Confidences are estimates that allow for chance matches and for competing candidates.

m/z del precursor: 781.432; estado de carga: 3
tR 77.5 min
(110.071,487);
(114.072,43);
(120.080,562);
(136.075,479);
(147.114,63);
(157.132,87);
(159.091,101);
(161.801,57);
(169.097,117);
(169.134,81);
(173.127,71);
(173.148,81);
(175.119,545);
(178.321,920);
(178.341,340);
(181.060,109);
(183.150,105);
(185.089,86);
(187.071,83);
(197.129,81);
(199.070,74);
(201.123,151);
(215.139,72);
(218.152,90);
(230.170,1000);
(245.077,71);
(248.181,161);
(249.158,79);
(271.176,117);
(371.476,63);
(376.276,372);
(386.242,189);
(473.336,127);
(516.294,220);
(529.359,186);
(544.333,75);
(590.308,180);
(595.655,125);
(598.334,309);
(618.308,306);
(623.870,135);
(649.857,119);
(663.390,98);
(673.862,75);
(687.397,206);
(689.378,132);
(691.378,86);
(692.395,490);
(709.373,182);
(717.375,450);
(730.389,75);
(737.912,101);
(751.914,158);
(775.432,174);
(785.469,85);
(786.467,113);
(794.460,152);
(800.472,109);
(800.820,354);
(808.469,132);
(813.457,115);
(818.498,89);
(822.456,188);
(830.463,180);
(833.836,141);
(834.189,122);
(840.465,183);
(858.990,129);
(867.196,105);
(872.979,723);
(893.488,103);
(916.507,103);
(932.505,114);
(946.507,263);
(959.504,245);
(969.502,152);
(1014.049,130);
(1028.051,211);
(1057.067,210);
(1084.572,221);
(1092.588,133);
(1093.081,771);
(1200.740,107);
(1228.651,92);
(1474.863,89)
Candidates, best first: {"(+229.16)-AD(-18.01)GYVLEGK(+229.16)ELEFYLR": "85%", "none of these": "15%"}
Chemical formula: C104[13C]8H170N22[15N]2O30 | Calculated monoisotopic mass: 2341.2724 Da | Bond coverage: 10 of 15 | Species: Homo sapiens | Precursor neutral mass: 2341.274 Da | Order not fixed by the main ion series: A1-Y4, G8-K9, L11-E12
Identified fragments:
120.080,imm F
136.075,imm Y
175.119,y1
230.170,tag ion
271.176,y2-NH3
590.308,a4
598.334,y4
618.308,b4
687.397,b9^2
689.378,a5
692.395,y9^2
709.373,y5-H2O
717.375,b5
751.914,b10^2
775.432,parent-H2O^3
813.457,y11^2
822.456,y6-H2O
830.463,b6
840.465,y6
872.979,b12^2
946.507,b13^2
959.504,b7
969.502,y7
1028.051,b14^2

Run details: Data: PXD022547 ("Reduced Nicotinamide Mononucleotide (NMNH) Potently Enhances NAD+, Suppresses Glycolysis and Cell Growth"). The origin of the sample is Homo sapiens. Sample conditions: material: cultured cells. The protein sample was treated with trypsin for digestion. MS2 spectra: HCD, acquired on Orbitrap Fusion Lumos.